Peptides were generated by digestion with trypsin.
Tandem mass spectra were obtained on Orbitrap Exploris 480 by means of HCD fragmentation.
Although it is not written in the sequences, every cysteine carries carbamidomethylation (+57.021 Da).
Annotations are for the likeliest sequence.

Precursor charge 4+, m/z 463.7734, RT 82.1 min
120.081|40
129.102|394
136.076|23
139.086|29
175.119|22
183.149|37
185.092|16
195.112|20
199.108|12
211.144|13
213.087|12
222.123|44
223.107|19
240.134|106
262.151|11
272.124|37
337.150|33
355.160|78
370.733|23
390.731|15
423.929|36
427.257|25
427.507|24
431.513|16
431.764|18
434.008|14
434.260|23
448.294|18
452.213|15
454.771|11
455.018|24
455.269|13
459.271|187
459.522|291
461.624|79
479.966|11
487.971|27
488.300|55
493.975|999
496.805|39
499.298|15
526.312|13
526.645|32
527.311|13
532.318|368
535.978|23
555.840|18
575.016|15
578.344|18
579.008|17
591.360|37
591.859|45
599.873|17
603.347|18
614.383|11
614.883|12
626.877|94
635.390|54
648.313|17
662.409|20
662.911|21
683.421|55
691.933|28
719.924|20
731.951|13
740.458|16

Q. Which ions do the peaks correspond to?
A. 175.119 = y1; 262.151 = y2; 603.347 = y5; 599.873 = y10++; 635.390 = y11++; 423.929 = y11+++; 691.933 = y12++; 461.624 = y12+++; 740.458 = y13++; 493.975 = y13+++; 370.733 = y13++++; 532.318 = y14+++; 575.016 = y15+++; 431.513 = y15++++; 499.298 = y8-NH3++; 555.840 = y9-NH3++; 591.360 = y10-NH3++; 626.877 = y11-NH3++; 683.421 = y12-NH3++; 731.951 = y13-NH3++; 240.134 = b2-H2O; 355.160 = b3-H2O; 452.213 = b4-H2O; 459.271 = parent-H2O++++; 459.522 = parent-NH3++++; 183.149 = int. PL-CO; 185.092 = int. DP-CO; 211.144 = int. PL; 213.087 = int. DP; 431.764 = y15++++ isotope; 591.859 = y10-NH3++ isotope

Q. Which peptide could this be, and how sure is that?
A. EKDPLAALRVRDILSR, very high